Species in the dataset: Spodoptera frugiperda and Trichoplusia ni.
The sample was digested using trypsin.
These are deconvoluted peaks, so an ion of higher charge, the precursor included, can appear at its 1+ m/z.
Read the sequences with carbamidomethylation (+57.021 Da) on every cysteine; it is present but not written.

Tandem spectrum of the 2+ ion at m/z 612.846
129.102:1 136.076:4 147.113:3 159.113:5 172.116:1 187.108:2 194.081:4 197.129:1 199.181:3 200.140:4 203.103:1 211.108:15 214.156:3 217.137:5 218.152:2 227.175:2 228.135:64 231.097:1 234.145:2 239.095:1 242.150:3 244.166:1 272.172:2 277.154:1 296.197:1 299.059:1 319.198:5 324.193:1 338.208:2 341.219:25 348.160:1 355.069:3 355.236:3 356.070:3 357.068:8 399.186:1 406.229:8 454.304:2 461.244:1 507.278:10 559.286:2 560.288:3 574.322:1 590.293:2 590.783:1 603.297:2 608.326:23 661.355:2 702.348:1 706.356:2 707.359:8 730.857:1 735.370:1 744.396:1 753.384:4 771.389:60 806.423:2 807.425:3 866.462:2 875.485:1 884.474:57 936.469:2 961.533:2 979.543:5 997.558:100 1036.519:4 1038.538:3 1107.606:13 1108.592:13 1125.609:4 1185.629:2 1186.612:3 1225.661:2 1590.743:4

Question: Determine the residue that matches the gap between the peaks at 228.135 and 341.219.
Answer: Observed difference: 113.084. Matching residue: leucine or isoleucine (L/I). Residue mass: 113.084.

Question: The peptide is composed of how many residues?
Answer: 11 residues in total.

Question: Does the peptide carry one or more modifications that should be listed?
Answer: No, there is none to report.

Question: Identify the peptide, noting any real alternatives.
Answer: VQLLYTTSTAK
Match confidence: confident
Other contenders: none

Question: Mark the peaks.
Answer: 147.113 -> y1, 218.152 -> y2, 319.198 -> y3, 406.229 -> y4, 507.278 -> y5, 608.326 -> y6, 771.389 -> y7, 884.474 -> y8, 997.558 -> y9, 1125.609 -> y10, 228.135 -> b2, 341.219 -> b3, 454.304 -> b4, 129.102 -> y1-H2O, 753.384 -> y7-H2O, 866.462 -> y8-H2O, 979.543 -> y9-H2O, 1107.606 -> y10-H2O, 1108.592 -> y10-NH3, 211.108 -> b2-NH3, 324.193 -> b3-NH3, 200.140 -> a2, 199.181 -> int LL-CO, 203.103 -> int TT, 214.156 -> int QL-CO, 227.175 -> int LL, 242.150 -> int QL, 277.154 -> int LY, 355.236 -> int QLL, 136.076 -> Y immonium